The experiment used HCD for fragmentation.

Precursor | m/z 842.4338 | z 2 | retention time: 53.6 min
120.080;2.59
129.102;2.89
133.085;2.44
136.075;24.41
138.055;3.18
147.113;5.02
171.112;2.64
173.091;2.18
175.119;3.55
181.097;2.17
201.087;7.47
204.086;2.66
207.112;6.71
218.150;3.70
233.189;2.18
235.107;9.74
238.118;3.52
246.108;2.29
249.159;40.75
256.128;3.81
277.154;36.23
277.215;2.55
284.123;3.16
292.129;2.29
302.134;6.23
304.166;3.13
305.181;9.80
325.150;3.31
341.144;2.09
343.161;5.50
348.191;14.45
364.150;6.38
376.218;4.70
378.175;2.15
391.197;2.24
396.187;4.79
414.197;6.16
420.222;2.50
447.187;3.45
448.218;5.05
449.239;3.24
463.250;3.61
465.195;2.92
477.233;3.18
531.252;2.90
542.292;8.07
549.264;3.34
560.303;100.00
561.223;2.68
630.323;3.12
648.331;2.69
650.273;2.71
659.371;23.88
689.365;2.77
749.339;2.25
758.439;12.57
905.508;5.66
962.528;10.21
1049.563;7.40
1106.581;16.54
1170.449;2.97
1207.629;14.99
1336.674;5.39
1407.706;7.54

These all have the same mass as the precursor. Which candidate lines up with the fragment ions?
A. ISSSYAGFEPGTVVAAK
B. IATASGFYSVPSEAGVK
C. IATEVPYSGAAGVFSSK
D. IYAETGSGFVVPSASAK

The answer is D. Matching b and y ions: 2 for A, 2 for B, 1 for C and 18 for D.

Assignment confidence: confident, 99%
Fragment assignments: y1 at 147.113 | y2 at 218.150 | y3 at 305.181 | y4 at 376.218 | y5 at 463.250 | y6 at 560.303 | y7 at 659.371 | y8 at 758.439 | y9 at 905.508 | y10 at 962.528 | y11 at 1049.563 | y12 at 1106.581 | y13 at 1207.629 | y14 at 1336.674 | y15 at 1407.706 | b2 at 277.154 | b3 at 348.191 | b4 at 477.233 | y1-18 at 129.102 | y6-18 at 542.292 | a2 at 249.159 | a4 at 449.239 | int(AE-28) at 173.091 | int(AE) at 201.087 | int(YA-28) at 207.112 | int(YA) at 235.107 | int(PSA-18) at 238.118 | int(TGS) at 246.108 | int(PSA) at 256.128 | int(AET-18) at 284.123 | int(SGF) at 292.129 | int(AET) at 302.134 | int(GFV) at 304.166 | int(PSAS) at 343.161 | int(YAE) at 364.150 | int(SGFV) at 391.197 | int(PSASA) at 414.197 | int(YAET) at 465.195 | immonium F at 120.080 | immonium Y at 136.075